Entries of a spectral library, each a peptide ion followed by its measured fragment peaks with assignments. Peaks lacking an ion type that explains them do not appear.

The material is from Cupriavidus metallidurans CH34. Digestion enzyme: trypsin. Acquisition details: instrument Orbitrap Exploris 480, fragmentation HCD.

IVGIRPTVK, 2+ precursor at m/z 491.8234
129.102,26 = y1-H2O
130.086,19 = y1-NH3
147.113,33 = y1
185.165,76 = a2
213.160,11 = b2
270.183,4 = b3
327.213,7 = internal-GIR
435.284,8 = y8++
444.284,4 = y4
539.366,5 = b5
600.387,4 = y5
709.470,3 = a7
737.468,7 = b7
752.471,5 = y7-H2O
753.463,10 = y7-NH3
770.487,100 = y7
808.543,14 = a8
836.545,4 = b8
869.555,47 = y8
Assignment confidence: firm

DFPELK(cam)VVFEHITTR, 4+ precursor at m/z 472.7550
158.093,2 = y1-NH3
171.149,3 = internal-VV-CO
175.118,10 = y1
187.144,2 = internal-IT-CO
197.128,2 = internal-IT-H2O
199.107,17 = internal-PE-CO
199.144,2 = internal-VV
215.139,3 = internal-IT
223.154,2 = internal-HI-CO
227.103,20 = internal-PE
235.107,100 = a2
251.149,3 = internal-HI
263.102,4 = b2
276.166,3 = y2
277.117,2 = internal-FE
314.183,17 = y5++
340.185,3 = internal-PEL
377.214,23 = y3
378.704,2 = y6++
398.277,2 = internal-LK(cam)V
407.230,2 = y13++++
414.176,2 = internal-FEH
452.235,5 = y7++
490.298,26 = y4
501.770,5 = y8++
510.289,2 = y12+++
525.303,5 = internal-PELK(cam)
542.639,12 = y13+++
551.304,4 = y9++
624.371,7 = internal-PELK(cam)V
627.356,18 = y5
643.864,6 = y10++
700.408,4 = y11++
723.439,5 = internal-PELK(cam)VV
738.386,2 = y6-H2O
756.402,12 = y6
764.928,2 = y12++
903.467,16 = y7
1002.533,12 = y8
1101.606,9 = y9
Assignment confidence: good

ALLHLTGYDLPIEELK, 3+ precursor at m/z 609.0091
157.134,41 = a2
185.128,24 = b2
260.197,21 = y2
322.178,15 = internal-PIE-H2O
340.188,19 = internal-PIE
364.713,46 = y6++
371.227,10 = y3-H2O
372.178,12 = internal-IEE
407.276,13 = a4
435.273,31 = b4
469.229,38 = internal-PIEE
500.267,11 = y4-H2O
518.282,31 = y4
520.361,11 = a5
548.358,24 = b5
582.312,11 = internal-PIEEL
631.367,31 = y5
649.404,13 = b6
706.423,18 = b7
728.419,100 = y6
869.485,11 = b8
984.514,60 = b9
Assignment confidence: firm

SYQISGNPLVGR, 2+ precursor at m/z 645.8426
136.076,75 = Y immonium
175.119,39 = y1
223.107,84 = a2
232.141,20 = y2
233.095,31 = b2-H2O
251.103,28 = b2
379.162,26 = b3
541.344,34 = y5
712.405,35 = y7
799.442,100 = y8
912.528,65 = y9
1040.585,18 = y10
Assignment confidence: firm

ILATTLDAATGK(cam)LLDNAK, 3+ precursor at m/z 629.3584
155.083,5 = internal-AT-H2O
157.133,10 = internal-LA-CO
173.093,8 = internal-AT
185.092,8 = internal-TT-H2O
185.127,12 = internal-LA
187.072,6 = internal-DA
187.144,14 = internal-TL-CO
199.180,100 = a2
200.140,4 = y2-H2O
201.122,8 = y2-NH3
203.103,6 = internal-TT
215.138,11 = internal-TL
218.150,7 = y2
227.175,51 = b2
229.119,7 = internal-LD
256.130,28 = internal-ATT-H2O
274.140,4 = internal-ATT
298.214,7 = b3
300.156,5 = internal-LDA
330.167,11 = internal-TLD
332.194,14 = y3
447.220,10 = y4
560.305,11 = y5
579.827,9 = y11++
637.340,11 = y12++
673.392,11 = y6
693.882,8 = y13++
694.386,9 = y13++ isotope
744.404,7 = y14++
794.927,4 = y15++
795.431,6 = y15++ isotope
830.448,7 = y16++
858.498,5 = y7
915.525,22 = y8
1016.572,31 = y9
1087.614,19 = y10
1158.644,14 = y11
1256.649,5 = y12-NH3
1273.673,24 = y12
1386.756,6 = y13
Assignment confidence: good